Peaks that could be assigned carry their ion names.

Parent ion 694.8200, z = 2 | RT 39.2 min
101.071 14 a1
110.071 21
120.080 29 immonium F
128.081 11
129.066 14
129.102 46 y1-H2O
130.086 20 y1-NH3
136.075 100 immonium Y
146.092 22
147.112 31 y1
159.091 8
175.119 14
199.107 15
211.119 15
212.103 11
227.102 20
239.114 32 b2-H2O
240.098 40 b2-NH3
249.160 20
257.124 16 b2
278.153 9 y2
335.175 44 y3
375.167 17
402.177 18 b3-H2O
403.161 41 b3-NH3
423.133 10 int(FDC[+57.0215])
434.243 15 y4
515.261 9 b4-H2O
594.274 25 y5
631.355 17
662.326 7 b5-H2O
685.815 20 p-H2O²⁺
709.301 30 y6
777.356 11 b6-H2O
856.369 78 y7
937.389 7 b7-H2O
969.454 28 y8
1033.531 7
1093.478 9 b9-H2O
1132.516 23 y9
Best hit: QQYIFDC[+57.0215]VGMK
Conf.: almost certain
PTMs: carbamidomethylation on C7
Molecular formula: C61H93N15O18S2
Monoisotopic mass: 1387.6264 Da
Intensity explained: 77%
Backbone bonds with an ion: 9 of 10
Neutral mass: 1387.625 Da

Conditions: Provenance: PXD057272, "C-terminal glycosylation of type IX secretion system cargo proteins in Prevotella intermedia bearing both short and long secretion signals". The sample originates from Prevotella intermedia ATCC 25611 = DSM 20706. Recorded for this sample: strain: ATCC 25611; medium: brain-heart infusion and tryptic soy broth with hemin, vitamin K and cysteine; time: 24 h growth. Proteins were subjected to digestion with trypsin. The mass spectrometer was Orbitrap Fusion Lumos.